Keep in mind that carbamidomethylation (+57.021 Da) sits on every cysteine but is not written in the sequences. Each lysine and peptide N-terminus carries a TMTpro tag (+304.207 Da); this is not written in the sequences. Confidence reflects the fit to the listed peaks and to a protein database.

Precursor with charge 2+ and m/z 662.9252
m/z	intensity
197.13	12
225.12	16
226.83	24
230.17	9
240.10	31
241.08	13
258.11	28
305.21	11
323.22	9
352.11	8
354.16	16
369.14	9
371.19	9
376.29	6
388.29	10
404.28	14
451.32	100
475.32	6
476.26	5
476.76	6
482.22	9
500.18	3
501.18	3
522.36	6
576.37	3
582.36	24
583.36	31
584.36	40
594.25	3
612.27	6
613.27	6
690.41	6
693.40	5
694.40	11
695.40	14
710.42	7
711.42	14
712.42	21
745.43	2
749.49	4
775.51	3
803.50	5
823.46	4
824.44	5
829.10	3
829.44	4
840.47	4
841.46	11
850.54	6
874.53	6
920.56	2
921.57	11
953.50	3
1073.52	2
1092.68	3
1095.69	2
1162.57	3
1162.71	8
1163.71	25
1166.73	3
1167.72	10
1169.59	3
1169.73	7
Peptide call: VATGGIAK
Confidence: 99%
Other contenders: nothing close
Elemental formula: C47[13C]14H107N11[15N]4O16
Monoisotopic mass: 1323.8371 Da
Precursor mass error: -1.0 ppm
Explained intensity: 27%
Bond coverage: 6 of 7
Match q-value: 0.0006
Precursor neutral mass: 1323.836 Da
What each peak is:
305.21	cleaved tag
376.29	a1+
404.28	b1+
451.32	y1+
475.32	b2+
522.36	y2+
576.37	b3+
690.41	b5+
749.49	y5+
775.51	a6+
803.50	b6+
850.54	y6+
874.53	b7+
921.57	y7+

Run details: Enzyme: trypsin. These spectra were measured on Orbitrap Fusion Lumos.